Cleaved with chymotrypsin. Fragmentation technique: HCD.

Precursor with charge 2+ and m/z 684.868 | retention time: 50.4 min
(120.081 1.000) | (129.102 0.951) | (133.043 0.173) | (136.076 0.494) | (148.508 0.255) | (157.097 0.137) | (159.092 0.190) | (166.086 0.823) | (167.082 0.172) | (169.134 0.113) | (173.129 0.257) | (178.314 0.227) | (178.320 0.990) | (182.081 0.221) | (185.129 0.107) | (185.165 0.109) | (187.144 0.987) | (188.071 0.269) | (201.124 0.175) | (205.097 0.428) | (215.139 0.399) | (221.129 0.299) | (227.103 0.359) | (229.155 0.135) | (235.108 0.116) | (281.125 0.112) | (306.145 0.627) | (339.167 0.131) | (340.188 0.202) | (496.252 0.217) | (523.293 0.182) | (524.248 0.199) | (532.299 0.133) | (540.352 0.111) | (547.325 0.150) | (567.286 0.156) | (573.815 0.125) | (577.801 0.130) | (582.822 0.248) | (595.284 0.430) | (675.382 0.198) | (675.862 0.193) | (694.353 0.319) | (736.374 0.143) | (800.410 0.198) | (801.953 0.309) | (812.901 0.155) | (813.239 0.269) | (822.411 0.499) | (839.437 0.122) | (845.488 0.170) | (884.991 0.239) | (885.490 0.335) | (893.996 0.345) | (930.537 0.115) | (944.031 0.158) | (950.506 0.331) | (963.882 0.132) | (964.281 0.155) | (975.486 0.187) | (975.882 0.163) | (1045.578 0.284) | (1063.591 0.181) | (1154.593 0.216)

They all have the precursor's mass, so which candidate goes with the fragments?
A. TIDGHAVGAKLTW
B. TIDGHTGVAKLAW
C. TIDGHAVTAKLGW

Best fit: A
Count of matched b and y ions: 16 for A, 7 for B and 10 for C.

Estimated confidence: secure, 99%
Identified fragments: W immonium 159.09, a2 187.14, y1 205.10, b2 215.14, y2 306.15, a5 496.25, b11-H2O 2+ 523.29, b5 524.25, b11 2+ 532.30, y4 547.33, a6 567.29, b12-H2O 2+ 573.82, y11 2+ 577.80, b12 2+ 582.82, b6 595.28, y6 675.38, parent-H2O 2+ 675.86, b7 694.35, b9 822.41, y8 845.49, b10 950.51, b11-H2O 1045.58, b11 1063.59, y11 1154.59